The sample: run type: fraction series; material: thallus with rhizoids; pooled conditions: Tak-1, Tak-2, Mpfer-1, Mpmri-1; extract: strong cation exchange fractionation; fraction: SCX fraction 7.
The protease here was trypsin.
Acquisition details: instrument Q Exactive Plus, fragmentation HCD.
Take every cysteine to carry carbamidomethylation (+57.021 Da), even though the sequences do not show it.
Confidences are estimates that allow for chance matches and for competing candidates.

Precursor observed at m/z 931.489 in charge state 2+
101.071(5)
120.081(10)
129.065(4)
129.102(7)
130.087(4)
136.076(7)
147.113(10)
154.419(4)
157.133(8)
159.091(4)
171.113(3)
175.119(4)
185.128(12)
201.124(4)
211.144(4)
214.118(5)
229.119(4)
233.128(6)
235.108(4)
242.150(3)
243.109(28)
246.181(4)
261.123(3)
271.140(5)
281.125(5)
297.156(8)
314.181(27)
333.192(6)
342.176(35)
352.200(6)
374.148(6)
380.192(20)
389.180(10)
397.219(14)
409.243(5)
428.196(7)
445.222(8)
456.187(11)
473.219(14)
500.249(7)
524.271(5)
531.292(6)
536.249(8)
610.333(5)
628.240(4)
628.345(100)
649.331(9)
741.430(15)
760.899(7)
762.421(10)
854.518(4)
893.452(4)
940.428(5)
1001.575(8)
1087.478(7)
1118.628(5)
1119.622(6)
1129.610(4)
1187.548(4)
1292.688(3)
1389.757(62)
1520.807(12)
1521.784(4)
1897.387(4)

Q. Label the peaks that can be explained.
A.
a2 101.071
Imm-F 120.081
b2 129.065
y1-18 129.102
y1-17 130.087
Imm-Y 136.076
y1 147.113
Imm-W 159.091
int LP 211.144
int NV 214.118
int PY-28 233.128
b3 243.109
int PY 261.123
int GNV 271.140
a4 314.181
y2 333.192
b4 342.176
int PYQ 389.180
int LPPT 409.243
a5 445.222
b5-17 456.187
b5 473.219
y4 531.292
int PYQF 536.249
y5-18 610.333
y5 628.345
int PYQFI 649.331
y6 741.430
y12(2+) 760.899
int PYQFIL 762.421
y7 854.518
y8 1001.575
y10 1292.688
y11 1389.757
y12 1520.807

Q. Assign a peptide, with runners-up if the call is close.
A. {"AGNVMPYQFILPPTWK": "secure, 99%"}

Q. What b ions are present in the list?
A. b2, b3, b4 and b5.

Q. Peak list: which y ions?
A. y1, y2, y4, y5, y6, y7, y8, y10, y11 and y12.

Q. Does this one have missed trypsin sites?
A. Zero missed sites.